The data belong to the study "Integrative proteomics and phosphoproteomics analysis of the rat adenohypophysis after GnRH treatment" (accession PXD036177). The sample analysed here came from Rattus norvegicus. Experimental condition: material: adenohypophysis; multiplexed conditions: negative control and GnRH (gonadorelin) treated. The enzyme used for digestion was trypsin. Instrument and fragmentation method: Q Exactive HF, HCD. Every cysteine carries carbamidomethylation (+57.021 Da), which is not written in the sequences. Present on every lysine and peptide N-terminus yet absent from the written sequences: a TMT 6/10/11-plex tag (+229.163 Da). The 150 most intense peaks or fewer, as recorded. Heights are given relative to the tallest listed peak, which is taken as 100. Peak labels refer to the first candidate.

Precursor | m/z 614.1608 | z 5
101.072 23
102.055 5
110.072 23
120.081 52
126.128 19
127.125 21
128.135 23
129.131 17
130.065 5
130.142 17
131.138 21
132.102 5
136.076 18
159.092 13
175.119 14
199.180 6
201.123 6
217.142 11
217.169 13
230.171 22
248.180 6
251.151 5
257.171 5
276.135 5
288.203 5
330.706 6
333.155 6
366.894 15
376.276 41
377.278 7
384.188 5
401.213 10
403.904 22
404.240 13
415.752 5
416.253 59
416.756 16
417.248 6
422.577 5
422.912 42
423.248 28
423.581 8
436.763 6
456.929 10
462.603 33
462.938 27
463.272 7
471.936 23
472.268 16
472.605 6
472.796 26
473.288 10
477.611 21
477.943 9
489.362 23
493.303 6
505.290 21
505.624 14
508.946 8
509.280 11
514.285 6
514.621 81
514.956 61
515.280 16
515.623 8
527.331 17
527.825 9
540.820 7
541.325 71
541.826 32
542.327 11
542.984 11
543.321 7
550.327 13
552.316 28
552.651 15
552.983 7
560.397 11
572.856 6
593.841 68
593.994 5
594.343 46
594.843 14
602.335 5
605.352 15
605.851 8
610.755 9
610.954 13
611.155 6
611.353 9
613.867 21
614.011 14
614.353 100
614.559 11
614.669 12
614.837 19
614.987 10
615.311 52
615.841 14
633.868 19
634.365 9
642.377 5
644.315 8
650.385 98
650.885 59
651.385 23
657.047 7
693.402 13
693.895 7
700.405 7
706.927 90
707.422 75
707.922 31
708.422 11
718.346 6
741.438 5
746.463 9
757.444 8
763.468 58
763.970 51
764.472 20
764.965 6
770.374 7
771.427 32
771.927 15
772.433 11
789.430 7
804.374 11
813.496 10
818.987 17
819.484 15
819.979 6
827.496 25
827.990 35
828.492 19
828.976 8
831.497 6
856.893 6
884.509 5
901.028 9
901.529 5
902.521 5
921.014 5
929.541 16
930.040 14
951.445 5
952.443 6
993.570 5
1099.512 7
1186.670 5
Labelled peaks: 175.119 y1 +R | 401.213 y3 +PE | 436.763 y5++ +NK | 493.303 y6++ +L | 550.327 y7++ +N | 1186.670 y8 +S | 593.841 y8++ | 650.385 y9++ +L | 706.927 y10++ +L | 763.468 y11++ +L | 827.496 y12++ +Q | 901.028 y13++ +F | 929.541 y14++ +G | 993.570 y15++ +Q | 831.497 b3 +EKD | 416.253 b3++ | 472.796 b4++ +L | 541.325 b5++ +H | 605.352 b6++ +Q | 403.904 b6+++ | 633.868 b7++ +G | 422.912 b7+++ | 471.936 b8+++ +F | 771.427 b9++ +Q | 514.621 b9+++ | 552.316 b10+++ +L | 884.509 b11++ +L | 384.188 y3-NH3 | 741.438 y4-NH3 | 818.987 y12-NH3++ | 610.755 prec-NH3^5 | 201.123 internal LS | 251.151 internal LH | 276.135 internal FQ | 333.155 internal QGF | 101.072 Imm-Q | 102.055 Imm-E | 110.072 Imm-H | 120.081 Imm-F | 230.171 cleaved tag | 126.128 reporter | 127.125 reporter | 128.135 reporter | 129.131 reporter | 130.142 reporter | 131.138 reporter | 404.240 b6+++ isotope | 416.756 b3++ isotope | 423.248 b7+++ isotope | 423.581 b7+++ 2nd isotope | 472.268 b8+++ isotope | 472.605 b8+++ 2nd isotope | 514.956 b9+++ isotope | 541.826 b5++ isotope | 542.327 b5++ 2nd isotope | 552.651 b10+++ isotope | 552.983 b10+++ 2nd isotope | 594.343 y8++ isotope | 594.843 y8++ 2nd isotope | 605.851 b6++ isotope | 610.954 prec-NH3^5 isotope | 611.155 prec-NH3^5 2nd isotope | 611.353 prec-NH3^5 3rd isotope | 634.365 b7++ isotope | 650.885 y9++ isotope | 651.385 y9++ 2nd isotope | 763.970 y11++ isotope | 764.472 y11++ 2nd isotope | 771.927 b9++ isotope | 772.433 b9++ 2nd isotope | 819.484 y12-NH3++ isotope | 819.979 y12-NH3++ 2nd isotope | 901.529 y13++ isotope | 930.040 y14++ isotope
Ranked matches:
1. EKDLHQGFQLLLSNLNKPER, almost certain
Calculated mass: 3065.7594 Da | Mass error: +2.7 ppm | Bond coverage: 15 of 19 | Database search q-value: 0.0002 | Protein's organism: Rattus norvegicus | Observed mass: 3065.768 Da | Order not fixed by the main ion series: E1-D3, N16-K17, P18-E19